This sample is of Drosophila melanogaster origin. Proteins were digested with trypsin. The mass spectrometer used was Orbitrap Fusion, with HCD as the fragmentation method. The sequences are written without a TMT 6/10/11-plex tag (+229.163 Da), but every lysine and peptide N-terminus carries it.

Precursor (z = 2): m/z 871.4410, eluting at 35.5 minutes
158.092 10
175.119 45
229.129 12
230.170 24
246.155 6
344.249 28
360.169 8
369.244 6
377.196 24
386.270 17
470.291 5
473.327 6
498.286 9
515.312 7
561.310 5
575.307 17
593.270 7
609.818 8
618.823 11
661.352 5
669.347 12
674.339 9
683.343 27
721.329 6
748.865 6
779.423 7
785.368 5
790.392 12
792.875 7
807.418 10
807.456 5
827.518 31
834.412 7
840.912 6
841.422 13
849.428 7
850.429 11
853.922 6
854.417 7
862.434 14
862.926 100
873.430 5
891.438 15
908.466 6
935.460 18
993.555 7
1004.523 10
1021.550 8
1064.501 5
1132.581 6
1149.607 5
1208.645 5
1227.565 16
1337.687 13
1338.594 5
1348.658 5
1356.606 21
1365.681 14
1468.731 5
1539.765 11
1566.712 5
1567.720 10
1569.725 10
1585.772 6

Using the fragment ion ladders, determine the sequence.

With m/z 871.4410 and charge 2+, the precursor has a neutral mass of 1740.867 Da.

Starting from water plus a proton (19.018), the y series reads from the C-terminus:
y1 175.119: +156.101 = R
y2 246.155: +71.036 = A
y3 377.196: +131.041 = M
y5 593.270: +216.074 = a gap that could be C + L/I, or D + T, or E + S
y6 721.329: +128.059 = Q
y7 834.412: +113.083 = L/I
y8 935.460: +101.048 = T
y9 1064.501: +129.041 = E
y10 1227.565: +163.064 = Y
y11 1356.606: +129.041 = E
Gap from the last y ion to MH+: 385.27 = R with the terminal +229.16

b ions: N-terminus first, starting mass one proton (1.007):
b1 386.270: +385.263 = R with the terminal +229.16
b2 515.312: +129.042 = E
b4 807.418: +292.106 = a gap that could be E + Y
b5 908.466: +101.048 = T
b6 1021.550: +113.084 = L/I
b7 1149.607: +128.057 = Q
b9 1365.681: +216.074 = a gap that could be C + L/I, or D + T, or E + S
From the last b ion to the whole peptide (MH+ - H2O): 358.18 = an open gap

Partial sequence: REYETLQ[gap 216.074]MAR. Mass does not tell L from I, so L stands for either.

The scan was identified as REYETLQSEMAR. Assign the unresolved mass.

SE weighs 216.075, for the gap of 216.074.
Calculated mass 1740.867 Da; observed 1740.867 Da.

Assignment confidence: 0.99
Peak annotations:
158.092  y1-NH3
175.119  y1
229.129  y2-NH3
230.170  cleaved tag
246.155  y2
360.169  y3-NH3
377.196  y3
386.270  b1
498.286  b2-NH3
515.312  b2
575.307  b7(2+)
593.270  y5
609.818  b8-H2O(2+)
618.823  b8(2+)
661.352  b3-NH3
674.339  b9-H2O(2+)
683.343  b9(2+)
721.329  y6
748.865  b10(2+)
779.423  a4
790.392  b4-NH3
807.418  b4
834.412  y7
862.434  parent-H2O(2+)
862.926  parent-NH3(2+)
891.438  b5-NH3
908.466  b5
935.460  y8
993.555  a6
1004.523  b6-NH3
1021.550  b6
1064.501  y9
1132.581  b7-NH3
1149.607  b7
1227.565  y10
1337.687  a9
1338.594  y11-H2O
1348.658  b9-NH3
1356.606  y11
1365.681  b9